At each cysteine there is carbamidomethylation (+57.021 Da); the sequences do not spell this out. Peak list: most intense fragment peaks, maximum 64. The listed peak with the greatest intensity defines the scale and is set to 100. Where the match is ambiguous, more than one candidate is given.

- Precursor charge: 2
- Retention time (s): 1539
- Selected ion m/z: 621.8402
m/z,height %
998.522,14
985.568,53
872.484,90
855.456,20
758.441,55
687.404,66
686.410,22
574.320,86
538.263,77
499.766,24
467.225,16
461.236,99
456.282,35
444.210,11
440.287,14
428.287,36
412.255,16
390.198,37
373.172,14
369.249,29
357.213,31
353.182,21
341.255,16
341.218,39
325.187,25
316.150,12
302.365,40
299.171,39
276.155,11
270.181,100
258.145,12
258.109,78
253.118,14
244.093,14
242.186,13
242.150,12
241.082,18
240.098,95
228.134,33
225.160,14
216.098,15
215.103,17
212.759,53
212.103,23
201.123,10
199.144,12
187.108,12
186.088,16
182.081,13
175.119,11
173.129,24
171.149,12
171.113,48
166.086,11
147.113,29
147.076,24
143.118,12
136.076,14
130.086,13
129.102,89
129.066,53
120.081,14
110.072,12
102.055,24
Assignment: EQINALIANEK - near certain, 99%
Elemental formula: C53H91N15O19
Calculated monoisotopic mass: 1241.6616 Da
Order taken from the database: E1-Q2
Labelled peaks:
102.06 → a1
129.10 → y1-H2O
130.09 → y1-NH3
147.11 → y1
186.09 → NA internal
216.10 → NE-CO internal
228.13 → IN internal
240.10 → b2-H2O
241.08 → b2-NH3
242.15 → QI internal
244.09 → NE internal
258.11 → b2
258.15 → y2-H2O
276.16 → y2
299.17 → INA internal
353.18 → b3-H2O
369.25 → ALIA internal
373.17 → y3-NH3
390.20 → y3
412.26 → INAL internal
444.21 → y4-NH3
461.24 → y4
467.23 → b4-H2O
538.26 → b5-H2O
574.32 → y5
687.40 → y6
758.44 → y7
855.46 → y8-NH3
872.48 → y8
985.57 → y9

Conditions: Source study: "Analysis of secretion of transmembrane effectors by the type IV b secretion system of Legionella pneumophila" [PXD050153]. Species sampled: Legionella pneumophila. The peptides come from proteins digested with trypsin. Fragmentation: HCD; instrument: Q Exactive.